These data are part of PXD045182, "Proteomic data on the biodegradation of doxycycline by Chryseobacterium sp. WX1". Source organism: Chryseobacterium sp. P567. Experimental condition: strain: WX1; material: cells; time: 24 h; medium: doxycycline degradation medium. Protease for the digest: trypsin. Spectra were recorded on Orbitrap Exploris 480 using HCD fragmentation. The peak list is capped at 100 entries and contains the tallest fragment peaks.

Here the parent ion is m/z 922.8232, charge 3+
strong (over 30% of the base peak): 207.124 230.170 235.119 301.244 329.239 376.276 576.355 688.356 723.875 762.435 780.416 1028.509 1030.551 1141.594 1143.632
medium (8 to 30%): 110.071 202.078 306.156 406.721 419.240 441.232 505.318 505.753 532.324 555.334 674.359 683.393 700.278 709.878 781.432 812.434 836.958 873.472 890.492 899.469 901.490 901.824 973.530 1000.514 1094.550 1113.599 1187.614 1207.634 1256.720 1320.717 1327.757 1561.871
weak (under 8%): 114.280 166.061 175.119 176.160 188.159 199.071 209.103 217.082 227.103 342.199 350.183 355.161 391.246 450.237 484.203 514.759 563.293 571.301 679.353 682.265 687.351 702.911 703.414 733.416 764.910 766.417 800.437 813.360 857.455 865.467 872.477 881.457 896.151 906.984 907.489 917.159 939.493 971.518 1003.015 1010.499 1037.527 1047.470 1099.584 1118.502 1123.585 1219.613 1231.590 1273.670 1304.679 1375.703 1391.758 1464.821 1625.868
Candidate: [TMT6plex]-VPEQESELPHALLGM[Oxidation]QWAEK[TMT6plex], probability 99%
PTMs: a TMT 6/10/11-plex tag on the N-terminus, oxidation on M15 and a TMT 6/10/11-plex tag on K20
Error: +0.5 ppm
Intensity explained: 84%
Bond coverage: 18 of 19
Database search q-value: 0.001
Residues the ladder does not order: P2-E3
Annotated peaks: 110.071 = imm. H; 199.071 = int(ES-H2O); 207.124 = int(PH-CO); 209.103 = int(HA); 217.082 = int(ES); 227.103 = int(PE); 230.170 = tag ion; 235.119 = int(PH); 301.244 = a1; 306.156 = int(PHA); 329.239 = b1; 355.161 = int(PEQ); 376.276 = y1; 419.240 = int(LPHA); 484.203 = int(PEQE); 505.318 = y2; 532.324 = int(PHALL); 555.334 = b3; 576.355 = y3; 679.353 = b10-H2O++; 683.393 = b4; 688.356 = b10++; 700.278 = int(PEQESE); 723.875 = b11++; 762.435 = y4; 764.910 = y11++; 780.416 = b12++; 812.434 = b5; 836.958 = b13++; 865.467 = b14++; 872.477 = y5-H2O; 873.472 = y5-NH3; 881.457 = b6-H2O; 890.492 = y5; 899.469 = b6; 901.490 = prec-CH4SO+++; 901.824 = prec-CH4SO+++ isotope; 973.530 = y6-CH4SO; 1000.514 = a7; 1003.015 = b16++; 1010.499 = b7-H2O; 1028.509 = b7; 1030.551 = y7-CH4SO; 1037.527 = y6; 1094.550 = y7; 1113.599 = a8; 1123.585 = b8-H2O; 1141.594 = b8; 1143.632 = y8-CH4SO; 1187.614 = y19-CH4SO++; 1207.634 = y8; 1219.613 = y19++; 1256.720 = y9-CH4SO; 1320.717 = y9; 1327.757 = y10-CH4SO; 1375.703 = b10; 1391.758 = y10; 1464.821 = y11-CH4SO; 1561.871 = y12-CH4SO; 1625.868 = y12